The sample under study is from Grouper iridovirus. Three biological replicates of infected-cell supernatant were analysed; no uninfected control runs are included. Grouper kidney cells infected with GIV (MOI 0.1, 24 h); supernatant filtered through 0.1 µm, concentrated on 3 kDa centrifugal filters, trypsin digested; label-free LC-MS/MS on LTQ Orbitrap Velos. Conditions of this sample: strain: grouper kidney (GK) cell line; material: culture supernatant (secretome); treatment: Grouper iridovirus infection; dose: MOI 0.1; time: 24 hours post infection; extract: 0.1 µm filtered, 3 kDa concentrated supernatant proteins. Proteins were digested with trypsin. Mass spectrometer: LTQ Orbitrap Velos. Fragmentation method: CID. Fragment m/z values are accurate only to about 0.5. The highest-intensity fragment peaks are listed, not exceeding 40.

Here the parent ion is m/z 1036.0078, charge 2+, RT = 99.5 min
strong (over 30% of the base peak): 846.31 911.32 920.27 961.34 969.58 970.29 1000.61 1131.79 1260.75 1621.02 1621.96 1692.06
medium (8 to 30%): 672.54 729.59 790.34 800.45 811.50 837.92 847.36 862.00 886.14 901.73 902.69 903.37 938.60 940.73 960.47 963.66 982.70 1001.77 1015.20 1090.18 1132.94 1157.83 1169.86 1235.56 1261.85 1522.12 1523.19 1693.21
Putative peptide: ATEEQLKTVMENFVAFVD, probability 99%
Mods: none | Intensity explained: 45% | Bonds covered: 7 of 17 | Source protein: Albumin (ALB, P02769) | Position in protein: 562-579 | Species: Bos taurus | Observed mass: 2070.001 Da | Order not shown by the fragments: A1-L6, K7-T8, V9-M10, N12-V14, V17-D18
Peak assignments: y7+ at 811.50; y8+ at 940.73; b6+ at 672.54; b8+ at 901.73; b10+ at 1131.79; b11+ at 1260.75; b14+ at 1621.02; b15+ at 1692.06; b16++ at 920.27; b9-H2O+ at 982.70; y17++ or b9+ at 1000.61; b10+ M+1 at 1132.94; b11+ M+1 at 1261.85; b14+ M+1 at 1621.96; b15+ M+1 at 1693.21